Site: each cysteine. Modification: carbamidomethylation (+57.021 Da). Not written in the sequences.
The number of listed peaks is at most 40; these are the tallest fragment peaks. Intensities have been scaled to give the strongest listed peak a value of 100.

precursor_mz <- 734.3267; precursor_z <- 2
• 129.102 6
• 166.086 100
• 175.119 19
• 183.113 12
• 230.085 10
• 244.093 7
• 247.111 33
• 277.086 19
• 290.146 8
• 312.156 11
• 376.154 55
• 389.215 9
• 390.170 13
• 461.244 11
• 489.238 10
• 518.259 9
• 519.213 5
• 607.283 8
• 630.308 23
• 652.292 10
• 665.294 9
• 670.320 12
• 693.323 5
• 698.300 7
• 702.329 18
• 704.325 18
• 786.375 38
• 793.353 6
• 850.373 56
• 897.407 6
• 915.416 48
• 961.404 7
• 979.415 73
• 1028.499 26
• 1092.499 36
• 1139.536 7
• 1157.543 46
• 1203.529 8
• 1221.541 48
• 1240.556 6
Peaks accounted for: 175.119 y1, 290.146 y2, 389.215 y3, 518.259 y4, 665.294 y5, 793.353 y6, 850.373 y7, 979.415 y8, 1092.499 y9, 1221.541 y10, 247.111 b2, 376.154 b3, 489.238 b4, 786.375 y7-CH4SO, 915.416 y8-CH4SO, 961.404 y8-H2O, 1028.499 y9-CH4SO, 1157.543 y10-CH4SO, 1203.529 y10-H2O, 183.113 b2-CH4SO, 312.156 b3-CH4SO, 461.244 a4, 702.329 precursor-CH4SO^2+, 277.086 M[Oxidation]E internal, 390.170 M[Oxidation]EI internal, 519.213 M[Oxidation]EIE internal
Top candidate: VM[Oxidation]EIEGQM[Oxidation]EVDR
Confidence: confident
Modified residues: oxidation on M2 and oxidation on M8 | Chemical formula: C58H98N16O24S2 | Bond coverage: 10 of 11 | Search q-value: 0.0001 | From protein: Transmembrane protein (KIW84_076746, A0A9D4VZ21) | Position in protein: 155-166 | Organism: Pisum sativum | Precursor neutral mass: 1466.639 Da | Residues the ladder does not order: V1-M2

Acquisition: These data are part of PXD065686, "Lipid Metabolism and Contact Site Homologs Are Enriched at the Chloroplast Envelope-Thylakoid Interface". Sample: Lathyrus oleraceus. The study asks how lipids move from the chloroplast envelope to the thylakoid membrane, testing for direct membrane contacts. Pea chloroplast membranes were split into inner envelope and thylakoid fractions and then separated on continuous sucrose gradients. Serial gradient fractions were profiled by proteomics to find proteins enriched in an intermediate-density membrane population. Conditions of this sample: material: chloroplast membrane fraction; extract: sucrose gradient membrane fraction, in-gel tryptic digest. Cleavage enzyme: trypsin. Acquired on Orbitrap Eclipse.